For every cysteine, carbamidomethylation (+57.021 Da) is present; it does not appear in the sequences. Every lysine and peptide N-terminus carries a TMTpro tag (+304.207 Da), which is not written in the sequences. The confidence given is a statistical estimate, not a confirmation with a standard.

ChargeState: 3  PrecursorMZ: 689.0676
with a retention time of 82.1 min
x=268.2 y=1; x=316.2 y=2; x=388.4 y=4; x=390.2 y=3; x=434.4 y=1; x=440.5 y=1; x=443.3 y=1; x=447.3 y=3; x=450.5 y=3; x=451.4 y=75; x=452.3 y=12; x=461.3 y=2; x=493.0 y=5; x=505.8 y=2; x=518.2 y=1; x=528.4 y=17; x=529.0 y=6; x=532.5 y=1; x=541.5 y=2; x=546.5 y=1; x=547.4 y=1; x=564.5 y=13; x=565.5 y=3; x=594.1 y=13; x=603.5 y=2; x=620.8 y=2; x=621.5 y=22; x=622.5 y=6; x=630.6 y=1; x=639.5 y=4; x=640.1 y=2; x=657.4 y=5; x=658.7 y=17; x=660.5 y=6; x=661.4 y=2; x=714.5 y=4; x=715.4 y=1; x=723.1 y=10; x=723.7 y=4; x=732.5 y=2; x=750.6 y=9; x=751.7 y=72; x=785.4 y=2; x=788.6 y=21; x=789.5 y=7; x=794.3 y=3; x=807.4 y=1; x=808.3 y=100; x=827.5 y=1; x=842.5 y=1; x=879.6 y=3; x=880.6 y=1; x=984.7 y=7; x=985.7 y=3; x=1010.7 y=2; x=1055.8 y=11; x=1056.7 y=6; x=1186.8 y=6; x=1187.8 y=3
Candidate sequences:
* ELIQPVAMEEGLK (99%)
Formula: C80[13C]14H159N17[15N]4O27S
Cleavages seen: 9 of 12
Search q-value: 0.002
Taxon: Streptomyces venezuelae
Order taken from the database: E1-I3, P5-V6
Assignments: y1 451.4, y1 M+1 452.3, b6^2 493.0, b7^2 528.4, y2 564.5, y2 M+1 565.5, b8^2 594.1, y3-H2O 603.5, y3 621.5, y3 M+1 622.5, y9^2 639.5, b9^2 658.7, b3 660.5, b3 M+1 661.4, b10^2 723.1, y4 750.6, b11^2 751.7, b4 788.6, b4 M+1 789.5, b12^2 808.3, y5 879.6, y5 M+1 880.6, b6 984.7, b6 M+1 985.7, y6 1010.7, b7 1055.8, b7 M+1 1056.7, b8 1186.8, b8 M+1 1187.8

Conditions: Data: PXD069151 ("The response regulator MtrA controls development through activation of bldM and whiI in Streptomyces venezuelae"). Sample: Streptomyces venezuelae. Mycelium from 5-day agar colonies lysed (SDS, French press, boiling), methanol/chloroform precipitated, trypsin digested, TMT16plex (12 channels) labelled, pooled, high-pH reversed-phase fractionated, analysed on Orbitrap Eclipse with RTS. Experimental condition: strain: NRRL B-65442; material: mycelium from agar colonies; time: 5 days; mixed channels: wild type and mtrA deletion, each on MYM agar and R2YE agar; genome: NZ_CP018074.1. Proteolysis was carried out with trypsin. Mass spectrometer: Orbitrap Eclipse. Fragmentation method: CID. Expect fragment mass errors of up to 0.5 m/z.